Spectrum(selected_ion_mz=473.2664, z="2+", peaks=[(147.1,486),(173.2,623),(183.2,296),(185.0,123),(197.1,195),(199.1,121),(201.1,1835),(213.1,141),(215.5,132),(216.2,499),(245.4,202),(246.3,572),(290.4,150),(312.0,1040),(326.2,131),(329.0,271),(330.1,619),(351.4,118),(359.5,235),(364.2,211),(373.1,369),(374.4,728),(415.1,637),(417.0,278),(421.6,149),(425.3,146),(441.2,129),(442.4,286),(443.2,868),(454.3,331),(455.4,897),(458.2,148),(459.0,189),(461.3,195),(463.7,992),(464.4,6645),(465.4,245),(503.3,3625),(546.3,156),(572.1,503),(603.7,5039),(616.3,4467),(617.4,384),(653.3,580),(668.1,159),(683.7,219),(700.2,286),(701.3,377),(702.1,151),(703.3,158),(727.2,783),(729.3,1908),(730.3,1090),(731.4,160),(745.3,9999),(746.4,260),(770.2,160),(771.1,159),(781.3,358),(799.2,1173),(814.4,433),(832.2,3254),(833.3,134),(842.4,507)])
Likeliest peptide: LSEIEQVK, 99%
PTMs: none; Molecular formula: C41H72N10O15; Theoretical neutral mass: 944.5179 Da; Explained intensity: 66%; Bond coverage: 7 of 7; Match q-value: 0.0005; Neutral mass: 944.518 Da; Order not shown by the fragments: none
Matched peaks:
ion	m/z
y1	147.1
a2	173.2
b2-H2O	183.2
b2	201.1
y2	246.3
b3-H2O	312.0
b3	330.1
y6++	373.1
b4	443.2
precursor-H2O++	464.4
y4	503.3
b5	572.1
y5	616.3
y5 M+1	617.4
b6	700.2
y6	745.3
y6 M+1	746.4
b7-H2O	781.3
b7	799.2
y7-H2O	814.4
y7	832.2
y7 M+1	833.3

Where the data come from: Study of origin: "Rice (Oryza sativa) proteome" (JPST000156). Origin (species): Oryza sativa. Sample conditions: material: undifferentiated cultured cells; extract: tryptic digest; fraction: SCX fraction 2. Digest: trypsin. These spectra were measured on LTQ Orbitrap. Fragment m/z values are accurate only to about 0.5.